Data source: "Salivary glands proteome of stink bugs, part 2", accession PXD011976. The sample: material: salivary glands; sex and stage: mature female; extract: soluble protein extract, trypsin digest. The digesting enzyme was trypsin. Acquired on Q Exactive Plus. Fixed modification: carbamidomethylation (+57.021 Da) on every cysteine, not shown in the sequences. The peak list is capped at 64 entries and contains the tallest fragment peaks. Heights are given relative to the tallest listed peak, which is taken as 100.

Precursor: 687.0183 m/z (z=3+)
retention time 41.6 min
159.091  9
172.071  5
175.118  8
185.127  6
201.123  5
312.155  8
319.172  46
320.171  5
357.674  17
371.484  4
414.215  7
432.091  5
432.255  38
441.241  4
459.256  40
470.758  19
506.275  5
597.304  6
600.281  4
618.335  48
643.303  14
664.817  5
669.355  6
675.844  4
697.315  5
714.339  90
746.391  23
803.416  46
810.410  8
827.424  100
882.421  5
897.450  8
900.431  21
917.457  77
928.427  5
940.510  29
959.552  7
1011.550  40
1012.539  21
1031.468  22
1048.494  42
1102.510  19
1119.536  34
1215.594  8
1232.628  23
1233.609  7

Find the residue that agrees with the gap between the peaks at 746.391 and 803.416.
The gap amounts to 57.025; the matching residue is glycine (G) at residue mass 57.021.

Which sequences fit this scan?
{"KAEAENAILAMNGQWLGSR": "99%"}

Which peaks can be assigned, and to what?
y_1 = 175.118, y_3 = 319.172, y_4 = 432.255, y_5 = 618.335, y_6 = 746.391, y_7 = 803.416, y_8 = 917.457, y_9 = 1048.494, y_10 = 1119.536, y_11 = 1232.628, b_6 = 643.303, b_7 = 714.339, b_7^2 = 357.674, b_8 = 827.424, b_8^2 = 414.215, b_9 = 940.510, b_9^2 = 470.758, b_10 = 1011.550, b_10^2 = 506.275, y_8-NH3 = 900.431, y_9-NH3 = 1031.468, y_10-NH3 = 1102.510, y_11-NH3 = 1215.594, b_3-NH3 = 312.155, b_7-NH3 = 697.315, NG internal = 172.071, AI internal = 185.127, imm W = 159.091